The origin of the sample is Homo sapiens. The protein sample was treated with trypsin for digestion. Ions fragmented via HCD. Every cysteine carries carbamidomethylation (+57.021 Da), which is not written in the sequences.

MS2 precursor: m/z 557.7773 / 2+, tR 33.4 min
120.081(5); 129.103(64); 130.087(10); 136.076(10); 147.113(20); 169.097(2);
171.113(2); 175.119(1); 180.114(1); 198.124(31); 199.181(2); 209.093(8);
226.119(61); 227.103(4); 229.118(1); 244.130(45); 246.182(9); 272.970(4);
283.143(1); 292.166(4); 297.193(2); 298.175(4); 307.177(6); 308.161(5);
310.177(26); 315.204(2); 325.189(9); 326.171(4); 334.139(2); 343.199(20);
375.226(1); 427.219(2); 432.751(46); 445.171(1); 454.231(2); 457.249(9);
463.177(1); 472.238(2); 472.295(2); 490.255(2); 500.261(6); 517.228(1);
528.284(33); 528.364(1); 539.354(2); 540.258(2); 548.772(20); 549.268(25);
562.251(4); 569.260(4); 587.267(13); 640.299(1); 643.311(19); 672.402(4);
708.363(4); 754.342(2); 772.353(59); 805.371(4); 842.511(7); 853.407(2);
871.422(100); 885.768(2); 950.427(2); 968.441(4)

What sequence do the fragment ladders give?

Given a precursor m/z of 557.7773 and a charge of 2+, the neutral mass equals 1113.540 Da.

For the y series, read from the C-terminus and start from water plus a proton (19.018):
y1 147.113: +128.095 = K
y2 310.177: +163.064 = Y
y3 457.249: +147.072 = F
y4 528.284: +71.035 = A
y5 643.311: +115.027 = D
y6 772.353: +129.042 = E
y7 871.422: +99.069 = V
MH+ exceeds the last y ion by 243.13, corresponding to a gap that may be D + K, or R + S (this step gives no order)

b series | from N-terminus | start H+ (1.007):
b2 244.130: +243.123 = a gap that may be D + K, or R + S (this step gives no order)
b3 343.199: +99.069 = V
b4 472.238: +129.039 = E
b5 587.267: +115.029 = D
b7 805.371: +218.104 = a gap that may be A + F (this step gives no order)
b8 968.441: +163.070 = Y
Step from the last b ion to MH+ less water: 128.10 = K

The steps fix (243.123 Da)VEDAFYK, where a mass stands for residues that they leave open.

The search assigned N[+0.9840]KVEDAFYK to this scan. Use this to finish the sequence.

243.123: N[+0.9840]K, 243.122 by calculation
Total: 1113.534 Da calculated, 1113.540 Da from the precursor.

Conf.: 0.99
Interpreted peaks: 871.42: y7; 129.10: y1-H2O; 226.12: b2-H2O; 772.35: y6; 244.13: b2; 528.28: y4; 310.18: y2; 549.27: precursor-NH3++; 147.11: y1; 343.20: b3; 548.77: precursor-H2O++; 643.31: y5; 587.27: b5; 136.08: immonium Y; 130.09: y1-NH3; 457.25: y3; 325.19: b3-H2O; 500.26: y8++; 120.08: immonium F; 292.17: y2-H2O; 326.17: b3-NH3; 227.10: b2-NH3; 805.37: b7; 569.26: b5-H2O; 968.44: b8; 315.20: a3; 472.24: b4; 950.43: b8-H2O; 754.34: y6-H2O; 853.41: y7-H2O; 334.14: int DAF; 454.23: b4-H2O; 229.12: int VE; 640.30: b6-H2O